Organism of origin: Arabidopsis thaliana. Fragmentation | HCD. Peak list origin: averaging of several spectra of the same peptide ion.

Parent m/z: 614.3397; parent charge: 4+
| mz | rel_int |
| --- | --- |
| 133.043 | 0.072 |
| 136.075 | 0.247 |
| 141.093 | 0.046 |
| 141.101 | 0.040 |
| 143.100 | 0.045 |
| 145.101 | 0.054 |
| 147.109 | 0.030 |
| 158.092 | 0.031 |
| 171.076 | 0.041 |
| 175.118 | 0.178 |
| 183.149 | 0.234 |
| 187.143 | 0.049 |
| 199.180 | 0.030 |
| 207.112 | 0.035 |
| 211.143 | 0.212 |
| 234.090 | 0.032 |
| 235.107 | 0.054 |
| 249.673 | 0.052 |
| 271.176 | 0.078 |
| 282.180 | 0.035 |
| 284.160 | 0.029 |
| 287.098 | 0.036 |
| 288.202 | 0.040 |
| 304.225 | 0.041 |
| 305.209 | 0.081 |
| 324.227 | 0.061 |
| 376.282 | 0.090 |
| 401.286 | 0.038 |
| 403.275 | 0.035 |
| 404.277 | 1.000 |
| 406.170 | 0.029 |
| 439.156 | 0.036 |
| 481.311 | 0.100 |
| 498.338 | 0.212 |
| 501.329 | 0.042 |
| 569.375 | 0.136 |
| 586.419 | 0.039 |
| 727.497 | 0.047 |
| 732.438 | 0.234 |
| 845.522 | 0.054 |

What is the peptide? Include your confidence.
1. [+304.2054]-VPIIC[+57.0215]TGNDFSTLYAPLIR, 0.99

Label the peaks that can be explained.
133.043 [immonium C(cam)] | 136.075 [immonium Y] | 158.092 [y1-NH3] | 175.118 [y1] | 183.149 [PI-CO internal] | 207.112 [FS-CO internal] | 211.143 [PI internal] | 235.107 [FS internal] | 249.673 [y4++] | 271.176 [y2-NH3] | 282.180 [APL internal] | 287.098 [GND internal] | 288.202 [y2] | 305.209 [whole tag] | 324.227 [PII internal] | 376.282 [a1] | 401.286 [y3] | 404.277 [b1] | 481.311 [y4-NH3] | 498.338 [y4] | 501.329 [b2] | 569.375 [y5] | 586.419 [a3] | 727.497 [b4] | 732.438 [y6] | 845.522 [y7]

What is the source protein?
Ribulose bisphosphate carboxylase/oxygenase activase, chloroplastic (RCA, P10896), residues 278 to 296.

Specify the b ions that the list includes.
b1, b2 and b4.

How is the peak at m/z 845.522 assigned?
For m/z 845.522, the assignment is y7: the last 7 residues (LYAPLIR), charge 1+.